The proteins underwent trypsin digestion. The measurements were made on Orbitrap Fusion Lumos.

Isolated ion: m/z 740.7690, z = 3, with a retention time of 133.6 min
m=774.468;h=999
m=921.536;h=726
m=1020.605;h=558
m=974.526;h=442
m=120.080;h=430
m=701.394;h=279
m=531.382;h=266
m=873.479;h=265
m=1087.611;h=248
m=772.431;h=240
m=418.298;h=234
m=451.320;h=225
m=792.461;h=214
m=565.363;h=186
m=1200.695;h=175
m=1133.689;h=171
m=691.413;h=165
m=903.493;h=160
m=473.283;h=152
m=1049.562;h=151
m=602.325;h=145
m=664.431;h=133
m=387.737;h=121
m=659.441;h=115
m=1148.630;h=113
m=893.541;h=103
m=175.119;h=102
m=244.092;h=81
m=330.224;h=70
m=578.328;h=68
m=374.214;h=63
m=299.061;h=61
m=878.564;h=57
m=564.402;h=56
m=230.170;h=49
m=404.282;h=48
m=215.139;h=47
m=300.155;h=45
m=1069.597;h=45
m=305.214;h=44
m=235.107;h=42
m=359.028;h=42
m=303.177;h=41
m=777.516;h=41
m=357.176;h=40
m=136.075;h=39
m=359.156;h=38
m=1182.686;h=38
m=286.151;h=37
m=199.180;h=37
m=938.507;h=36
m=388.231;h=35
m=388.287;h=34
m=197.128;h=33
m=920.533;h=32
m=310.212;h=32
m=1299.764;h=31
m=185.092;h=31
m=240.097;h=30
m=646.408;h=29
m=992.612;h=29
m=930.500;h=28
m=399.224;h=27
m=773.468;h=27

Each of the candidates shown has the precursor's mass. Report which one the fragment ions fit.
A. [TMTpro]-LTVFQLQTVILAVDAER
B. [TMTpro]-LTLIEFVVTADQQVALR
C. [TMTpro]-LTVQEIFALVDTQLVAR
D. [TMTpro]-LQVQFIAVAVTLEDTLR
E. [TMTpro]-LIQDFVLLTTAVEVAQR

E fits best. b and y ions matched to peaks: 3 for A, 2 for B, 2 for C, 2 for D and 19 for E.

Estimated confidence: almost certain
Ions assigned:
774.468: b4
921.536: b5
1020.605: b6
974.526: y9
120.080: immonium F
701.394: y6
531.382: b2
873.479: y8
1087.611: y10
772.431: y7
418.298: b1
1200.695: y11
1133.689: b7
473.283: y4
602.325: y5
659.441: b3
893.541: a5
175.119: y1
244.092: internal QD
374.214: y3
215.139: internal LT
300.155: internal AVE
1069.597: y10-H2O
305.214: cleaved tag
303.177: y2
357.176: internal IQD
1182.686: y11-H2O
286.151: y2-NH3
197.128: internal LT-H2O
1299.764: y12
992.612: a6
399.224: internal AVEV